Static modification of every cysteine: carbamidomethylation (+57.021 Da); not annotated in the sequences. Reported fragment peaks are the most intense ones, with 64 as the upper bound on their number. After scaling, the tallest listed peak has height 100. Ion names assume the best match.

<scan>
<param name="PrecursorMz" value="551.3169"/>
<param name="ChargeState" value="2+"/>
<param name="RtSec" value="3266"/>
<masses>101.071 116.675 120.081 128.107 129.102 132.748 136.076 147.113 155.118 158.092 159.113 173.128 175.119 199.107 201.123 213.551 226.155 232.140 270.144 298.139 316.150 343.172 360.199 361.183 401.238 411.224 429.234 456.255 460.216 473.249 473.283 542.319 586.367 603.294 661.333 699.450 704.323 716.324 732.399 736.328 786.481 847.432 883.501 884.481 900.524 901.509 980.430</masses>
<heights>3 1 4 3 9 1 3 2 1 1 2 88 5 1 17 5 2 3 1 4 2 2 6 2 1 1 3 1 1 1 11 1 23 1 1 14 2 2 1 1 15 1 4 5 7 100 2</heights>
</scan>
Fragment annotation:
y8 901.51
a2 173.13
y5 586.37
b2 201.12
y7 786.48
y6 699.45
y4 473.28
y3 360.20
y1 175.12
y8-NH3 884.48
b3-H2O 298.14
y8-H2O 883.50
imm(Q) 101.07
y2 232.14
int(N(+0.98)SIL) 429.23
b3 316.15
y3-NH3 343.17
y1-NH3 158.09
y4-NH3 456.26
Putative IDs:
  TVN(+0.98)SILIQGR	very strong, 99%
Mods: deamidation on N3 | Theoretical neutral mass: 1100.6190 Da | Precursor mass error: +0.2 ppm | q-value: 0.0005 | Organism: Stylophora pistillata | Measured neutral mass: 1100.619 Da | Order taken from the database: T1-V2

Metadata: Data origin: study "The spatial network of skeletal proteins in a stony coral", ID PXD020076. The biological material was derived from Stylophora pistillata. The study maps spatial protein–protein interactions among the organic matrix proteins embedded in the skeleton of the stony coral Stylophora pistillata. Cleaned, powdered skeleton was chemically cross-linked with BS3, then decalcified in EDTA, giving EDTA-soluble and EDTA-insoluble protein fractions. Cross-linked peptides were identified by tandem mass spectrometry to build interaction networks. Recorded for this sample: material: skeleton (cleaned skeletal powder); treatment: BS3 cross-linking; extract: EDTA-soluble skeletal organic matrix. The protein sample was treated with trypsin for digestion. Instrument for these spectra: Q Exactive HF.